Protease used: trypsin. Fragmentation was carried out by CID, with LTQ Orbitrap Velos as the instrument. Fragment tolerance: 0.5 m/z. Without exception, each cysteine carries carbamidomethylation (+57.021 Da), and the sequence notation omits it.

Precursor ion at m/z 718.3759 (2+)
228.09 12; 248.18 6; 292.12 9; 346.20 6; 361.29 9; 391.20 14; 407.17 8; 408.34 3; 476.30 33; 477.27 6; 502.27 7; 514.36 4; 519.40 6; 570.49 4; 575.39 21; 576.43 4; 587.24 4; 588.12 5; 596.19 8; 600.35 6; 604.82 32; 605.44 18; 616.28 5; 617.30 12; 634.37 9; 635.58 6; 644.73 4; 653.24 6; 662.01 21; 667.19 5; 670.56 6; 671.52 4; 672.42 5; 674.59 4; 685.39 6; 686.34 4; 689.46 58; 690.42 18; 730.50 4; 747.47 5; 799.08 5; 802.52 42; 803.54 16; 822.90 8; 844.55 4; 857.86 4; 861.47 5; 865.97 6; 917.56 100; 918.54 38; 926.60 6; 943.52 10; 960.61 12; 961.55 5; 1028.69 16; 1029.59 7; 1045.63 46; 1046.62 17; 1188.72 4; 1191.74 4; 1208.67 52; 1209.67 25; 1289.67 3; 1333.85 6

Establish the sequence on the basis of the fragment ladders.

Given a precursor m/z of 718.3759 and a charge of 2+, the neutral mass equals 1434.737 Da.

We read the y series from the C-terminus, starting from water plus a proton (19.018):
y2 248.18: +229.16 = perhaps D + N, or K/Q + T (order unknown)
y3 361.29: +113.11 = L/I
y4 476.30: +115.01 = D
y5 575.39: +99.09 = V
y6 689.46: +114.07 = N
y7 802.52: +113.06 = L/I
y8 917.56: +115.04 = D
y9 1045.63: +128.07 = K/Q
y10 1208.67: +163.04 = Y
MH+ minus the last y ion: 227.07 = perhaps A + R, or K/Q + V, or L/I + N (order unknown)

The b-ion series, read from the N-terminus, with a start of 1.007 (one proton):
b2 228.09: +227.08 = perhaps A + R, or K/Q + V, or L/I + N (order unknown)
b3 391.20: +163.11 = Y
b4 519.40: +128.20 = K/Q
b5 634.37: +114.97 = D
b6 747.47: +113.10 = L/I
b7 861.47: +114.00 = N
b8 960.61: +99.14 = V
b10 1188.72: +228.11 = perhaps D + L/I, or E + V, or M + P, or N + N (order unknown)
b11 1289.67: +100.95 = T
The whole peptide (MH+ - H2O) lies 128.06 above the last b ion, matching K/Q

These steps get as far as <227.08>Y(K/Q)DLNVDLT(K/Q), leaving the gaps open. I and L are not distinguished.

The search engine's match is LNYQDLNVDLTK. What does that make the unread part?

LN weighs 227.127, for the gap of 227.08.
The peptide's calculated mass is 1434.735 Da.

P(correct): 99%
Fragment assignments:
248.18	y2
361.29	y3
476.30	y4
575.39	y5
689.46	y6
802.52	y7
917.56	y8
1045.63	y9
1208.67	y10
604.82	y10(2+)
662.01	y11(2+)
228.09	b2
391.20	b3
519.40	b4
634.37	b5
747.47	b6
861.47	b7
960.61	b8
1188.72	b10
1289.67	b11
672.42	y6-17
1191.74	y10-17
502.27	b4-17
616.28	b5-18
617.30	b5-17
730.50	b6-17
844.55	b7-17
943.52	b8-17
477.27	y4 isotope
576.43	y5 isotope
690.42	y6 isotope
803.54	y7 isotope
918.54	y8 isotope
961.55	b8 isotope
1046.62	y9 isotope
1209.67	y10 isotope